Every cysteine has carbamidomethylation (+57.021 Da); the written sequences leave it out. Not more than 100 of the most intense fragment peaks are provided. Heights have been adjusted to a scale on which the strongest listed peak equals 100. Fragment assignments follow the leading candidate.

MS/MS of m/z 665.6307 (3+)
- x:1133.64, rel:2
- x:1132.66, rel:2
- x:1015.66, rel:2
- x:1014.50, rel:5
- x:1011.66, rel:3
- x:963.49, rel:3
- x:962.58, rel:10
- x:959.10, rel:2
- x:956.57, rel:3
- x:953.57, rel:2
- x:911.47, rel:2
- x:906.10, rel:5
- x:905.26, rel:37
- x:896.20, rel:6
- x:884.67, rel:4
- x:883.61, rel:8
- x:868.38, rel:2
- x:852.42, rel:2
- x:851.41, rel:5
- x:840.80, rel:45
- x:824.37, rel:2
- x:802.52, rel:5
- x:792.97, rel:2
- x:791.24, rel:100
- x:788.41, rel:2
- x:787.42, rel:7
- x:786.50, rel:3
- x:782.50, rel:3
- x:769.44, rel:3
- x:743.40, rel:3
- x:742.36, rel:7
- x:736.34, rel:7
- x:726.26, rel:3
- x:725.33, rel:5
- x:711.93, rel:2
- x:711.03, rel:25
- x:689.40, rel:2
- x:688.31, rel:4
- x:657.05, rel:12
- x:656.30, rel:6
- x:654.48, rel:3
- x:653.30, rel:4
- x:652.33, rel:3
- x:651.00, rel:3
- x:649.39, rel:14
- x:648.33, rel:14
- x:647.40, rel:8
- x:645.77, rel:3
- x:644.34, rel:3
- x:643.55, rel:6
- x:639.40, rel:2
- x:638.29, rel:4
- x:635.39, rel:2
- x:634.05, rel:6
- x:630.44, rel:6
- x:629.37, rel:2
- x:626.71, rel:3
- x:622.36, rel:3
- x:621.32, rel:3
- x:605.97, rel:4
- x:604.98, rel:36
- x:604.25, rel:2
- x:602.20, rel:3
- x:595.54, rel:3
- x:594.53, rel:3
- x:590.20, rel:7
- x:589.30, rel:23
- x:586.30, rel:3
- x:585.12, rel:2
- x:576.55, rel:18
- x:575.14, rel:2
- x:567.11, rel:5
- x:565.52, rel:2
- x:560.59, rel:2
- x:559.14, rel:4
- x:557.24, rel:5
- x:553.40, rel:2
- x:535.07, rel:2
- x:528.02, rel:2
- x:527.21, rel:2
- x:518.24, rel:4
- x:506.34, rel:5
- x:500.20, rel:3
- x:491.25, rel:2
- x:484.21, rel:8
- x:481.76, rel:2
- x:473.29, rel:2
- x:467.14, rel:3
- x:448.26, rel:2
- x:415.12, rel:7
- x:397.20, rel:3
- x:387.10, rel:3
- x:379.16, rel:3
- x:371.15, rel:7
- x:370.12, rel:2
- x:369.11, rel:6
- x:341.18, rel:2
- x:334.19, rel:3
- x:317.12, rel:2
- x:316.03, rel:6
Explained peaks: 316.03 (b3), 415.12 (b4), 575.14 (b5), 576.55 (y10++ or y6), 604.98 (y11++), 711.03 (y13++), 736.34 (y7), 787.42 (b7), 788.41 (b7 isotope), 791.24 (y14++), 840.80 (y15++), 851.41 (y8), 852.42 (y8 isotope), 905.26 (y16++), 962.58 (y17++), 1014.50 (y9), 1015.66 (y9 isotope)
Likeliest peptide: ADEVCVIGHYDCGMGAIK, probability 0.99
Modified residues: only the fixed ones
Mass error: +0.3 ppm
Share of listed intensity explained: 48%
Backbone bonds with an ion: 9 of 17
Protein: carbonic anhydrase (HNR31_000656, A0A7V9Z4J8)
Position in protein: 88-105
Residues the ladder does not order: V6-I7, G8-H9, C12-K18

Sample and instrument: The sample analysed here came from Thermaerobacillus caldiproteolyticus. Culture supernatant after 12 h at 55°C in casein medium; proteins precipitated with TCA/acetone, denatured in guanidine-HCl, reduced, alkylated, trypsin digested, ZipTip C18 desalted; LC-MS/MS on LTQ Orbitrap Elite. Sample conditions: strain: 1A02591; material: culture supernatant (secretome); medium: casein medium (0.3% casein, 0.2% yeast extract, artificial seawater, pH 7.5); time: 12 h growth at 55°C; extract: TCA/acetone precipitated proteins, trypsin digest; genome: JAEILW000000000. Digest: trypsin. Instrument = LTQ Orbitrap Elite; fragmentation = CID. Fragment m/z values are accurate only to about 0.5.